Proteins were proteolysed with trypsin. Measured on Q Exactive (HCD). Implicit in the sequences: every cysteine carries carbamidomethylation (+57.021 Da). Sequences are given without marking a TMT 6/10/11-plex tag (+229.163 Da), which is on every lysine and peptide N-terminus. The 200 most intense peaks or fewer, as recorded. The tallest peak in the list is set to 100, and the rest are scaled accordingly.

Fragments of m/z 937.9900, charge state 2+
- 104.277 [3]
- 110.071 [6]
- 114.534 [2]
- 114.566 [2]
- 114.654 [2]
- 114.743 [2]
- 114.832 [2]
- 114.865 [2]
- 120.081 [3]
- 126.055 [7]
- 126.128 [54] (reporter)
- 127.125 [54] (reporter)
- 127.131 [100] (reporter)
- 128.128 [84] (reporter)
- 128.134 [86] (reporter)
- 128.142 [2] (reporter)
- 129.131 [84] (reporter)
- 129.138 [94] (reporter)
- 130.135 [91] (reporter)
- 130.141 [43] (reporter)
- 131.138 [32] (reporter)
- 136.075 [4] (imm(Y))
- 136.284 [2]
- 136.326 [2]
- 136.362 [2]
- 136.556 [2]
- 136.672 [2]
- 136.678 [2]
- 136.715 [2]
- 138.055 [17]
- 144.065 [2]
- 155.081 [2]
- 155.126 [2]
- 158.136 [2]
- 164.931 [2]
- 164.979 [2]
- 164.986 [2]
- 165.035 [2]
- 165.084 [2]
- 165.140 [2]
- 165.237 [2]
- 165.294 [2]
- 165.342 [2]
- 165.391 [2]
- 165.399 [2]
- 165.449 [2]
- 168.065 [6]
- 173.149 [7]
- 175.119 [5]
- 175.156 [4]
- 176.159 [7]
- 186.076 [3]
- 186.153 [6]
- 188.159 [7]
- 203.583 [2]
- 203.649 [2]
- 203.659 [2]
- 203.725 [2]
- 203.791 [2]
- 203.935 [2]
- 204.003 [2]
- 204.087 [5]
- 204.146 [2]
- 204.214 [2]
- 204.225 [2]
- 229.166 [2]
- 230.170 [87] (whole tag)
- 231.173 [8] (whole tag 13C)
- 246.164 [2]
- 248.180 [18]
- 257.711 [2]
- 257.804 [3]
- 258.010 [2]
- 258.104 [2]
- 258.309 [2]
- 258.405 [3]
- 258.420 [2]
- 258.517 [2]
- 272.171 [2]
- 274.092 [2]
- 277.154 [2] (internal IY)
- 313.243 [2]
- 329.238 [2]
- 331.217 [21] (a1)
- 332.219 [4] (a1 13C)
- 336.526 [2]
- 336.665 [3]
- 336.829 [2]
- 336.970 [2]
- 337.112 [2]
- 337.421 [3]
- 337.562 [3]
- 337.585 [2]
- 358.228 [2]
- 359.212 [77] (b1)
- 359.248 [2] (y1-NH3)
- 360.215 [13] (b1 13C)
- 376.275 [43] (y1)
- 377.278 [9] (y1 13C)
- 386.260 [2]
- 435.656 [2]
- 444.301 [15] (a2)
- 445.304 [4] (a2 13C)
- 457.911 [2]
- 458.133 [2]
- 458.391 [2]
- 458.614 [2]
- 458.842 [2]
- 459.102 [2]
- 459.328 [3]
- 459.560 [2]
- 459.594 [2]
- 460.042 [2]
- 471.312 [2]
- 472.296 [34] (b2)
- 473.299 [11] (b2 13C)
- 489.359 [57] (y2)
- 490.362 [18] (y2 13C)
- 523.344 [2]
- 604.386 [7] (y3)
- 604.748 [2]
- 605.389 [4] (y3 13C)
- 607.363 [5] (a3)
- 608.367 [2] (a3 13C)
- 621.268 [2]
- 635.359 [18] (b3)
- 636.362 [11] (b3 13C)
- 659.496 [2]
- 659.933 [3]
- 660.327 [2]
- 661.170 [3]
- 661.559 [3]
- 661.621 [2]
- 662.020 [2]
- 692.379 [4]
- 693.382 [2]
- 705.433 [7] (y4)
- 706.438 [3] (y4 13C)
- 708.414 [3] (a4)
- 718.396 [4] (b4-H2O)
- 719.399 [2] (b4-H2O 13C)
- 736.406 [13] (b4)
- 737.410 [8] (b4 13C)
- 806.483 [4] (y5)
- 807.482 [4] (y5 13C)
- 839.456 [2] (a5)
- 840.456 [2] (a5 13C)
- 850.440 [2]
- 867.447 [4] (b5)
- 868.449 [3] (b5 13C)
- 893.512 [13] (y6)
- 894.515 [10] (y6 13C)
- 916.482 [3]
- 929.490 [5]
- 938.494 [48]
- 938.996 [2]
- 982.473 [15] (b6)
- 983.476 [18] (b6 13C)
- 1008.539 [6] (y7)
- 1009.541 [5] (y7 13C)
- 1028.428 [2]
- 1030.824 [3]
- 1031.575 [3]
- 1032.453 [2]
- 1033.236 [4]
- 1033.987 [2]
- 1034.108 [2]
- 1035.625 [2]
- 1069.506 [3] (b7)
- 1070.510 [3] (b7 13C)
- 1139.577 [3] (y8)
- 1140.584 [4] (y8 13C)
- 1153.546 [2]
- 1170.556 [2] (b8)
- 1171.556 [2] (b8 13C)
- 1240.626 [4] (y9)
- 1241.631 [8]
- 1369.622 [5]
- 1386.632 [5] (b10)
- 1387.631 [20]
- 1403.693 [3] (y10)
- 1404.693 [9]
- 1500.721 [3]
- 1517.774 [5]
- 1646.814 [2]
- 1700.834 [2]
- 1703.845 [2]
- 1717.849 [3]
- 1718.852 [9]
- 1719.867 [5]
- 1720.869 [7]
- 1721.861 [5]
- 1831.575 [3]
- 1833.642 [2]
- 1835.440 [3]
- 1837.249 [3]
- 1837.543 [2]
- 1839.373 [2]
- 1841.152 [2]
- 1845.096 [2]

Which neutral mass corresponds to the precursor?
Neutral mass: 1873.965 Da; formula: (m/z − 1.00728) × 2.

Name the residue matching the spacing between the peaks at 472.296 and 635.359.
The difference is 163.063, which corresponds to tyrosine (Y), residue mass 163.063.

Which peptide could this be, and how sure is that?
EIYTMDSTTDIK
Probability correct: 99%

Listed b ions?
b1, b2, b3, b4, b5, b6, b7, b8 and b10.

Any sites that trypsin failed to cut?
It has none.